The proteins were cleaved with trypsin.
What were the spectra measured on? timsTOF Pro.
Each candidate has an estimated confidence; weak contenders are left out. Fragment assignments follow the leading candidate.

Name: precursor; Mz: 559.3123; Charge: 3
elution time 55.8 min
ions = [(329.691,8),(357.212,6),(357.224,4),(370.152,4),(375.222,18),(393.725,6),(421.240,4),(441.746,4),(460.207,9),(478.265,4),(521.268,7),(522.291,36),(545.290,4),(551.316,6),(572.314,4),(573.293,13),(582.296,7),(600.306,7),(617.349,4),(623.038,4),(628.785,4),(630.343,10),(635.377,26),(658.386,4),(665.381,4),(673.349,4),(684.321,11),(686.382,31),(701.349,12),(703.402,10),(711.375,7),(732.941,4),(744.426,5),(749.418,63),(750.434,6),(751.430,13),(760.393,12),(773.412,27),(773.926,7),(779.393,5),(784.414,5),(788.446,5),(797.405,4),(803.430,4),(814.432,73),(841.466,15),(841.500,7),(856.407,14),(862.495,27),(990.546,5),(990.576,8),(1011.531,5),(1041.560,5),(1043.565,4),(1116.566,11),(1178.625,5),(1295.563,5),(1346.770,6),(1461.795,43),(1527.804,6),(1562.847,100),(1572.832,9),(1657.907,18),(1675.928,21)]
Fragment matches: 357.212 (y(3)-H2O), 375.222 (y(3)), 460.207 (int(TDKD)), 522.291 (y(4)), 545.290 (a(5)), 573.293 (b(5)), 635.377 (y(5)), 665.381 (y(11)-NH3++), 686.382 (b(6)), 749.418 (y(6)), 773.412 (y(13)-NH3++), 797.405 (b(7)-NH3), 814.432 (b(7)), 862.495 (y(7)), 990.576 (y(8)), 1041.560 (b(9)), 1346.770 (y(11)), 1461.795 (y(12)), 1562.847 (y(13)), 1675.928 (precursor)
Rank 1: ITDKDIQINIFEVK - almost certain, 99%
Modifications: none
Formula: C76H126N18O24
Monoisotopic mass: 1674.9192 Da
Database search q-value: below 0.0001
Observed mass: 1674.915 Da
Residues whose order the peaks leave open: K4-D5, E12-K14